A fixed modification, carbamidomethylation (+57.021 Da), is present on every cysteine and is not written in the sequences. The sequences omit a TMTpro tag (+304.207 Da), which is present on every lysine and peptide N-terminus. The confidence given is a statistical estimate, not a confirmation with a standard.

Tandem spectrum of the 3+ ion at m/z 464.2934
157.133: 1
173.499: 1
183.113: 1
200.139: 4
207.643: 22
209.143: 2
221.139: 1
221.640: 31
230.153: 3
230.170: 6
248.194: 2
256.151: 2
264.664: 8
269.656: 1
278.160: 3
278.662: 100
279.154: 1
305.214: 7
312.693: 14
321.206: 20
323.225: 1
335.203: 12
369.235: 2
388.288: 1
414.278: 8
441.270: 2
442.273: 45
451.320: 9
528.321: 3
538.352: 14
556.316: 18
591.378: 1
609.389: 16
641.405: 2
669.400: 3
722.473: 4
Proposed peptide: HNLLASK
Match confidence: 0.99
PTMs: only the fixed ones; Theoretical neutral mass: 1389.8589 Da; Precursor mass error: -0.4 ppm; Cleavages seen: 6 of 6; Order taken from the database: none
Fragment ions:
  221.640 b1²⁺
  269.656 b2-H2O²⁺
  278.662 b2²⁺
  305.214 cleaved tag
  335.203 b3²⁺
  414.278 a1
  442.273 b1
  451.320 y1
  528.321 a2
  538.352 y2
  556.316 b2
  591.378 y3-H2O
  609.389 y3
  641.405 a3
  669.400 b3
  722.473 y4

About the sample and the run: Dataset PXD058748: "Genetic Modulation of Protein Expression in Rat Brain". Origin (species): Rattus norvegicus. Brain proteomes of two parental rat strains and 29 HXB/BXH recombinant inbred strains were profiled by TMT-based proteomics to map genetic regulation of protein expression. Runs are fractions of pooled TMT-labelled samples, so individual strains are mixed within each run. The sample: material: whole brain. Protein digestion was performed with trypsin. Measured on Orbitrap Fusion (HCD).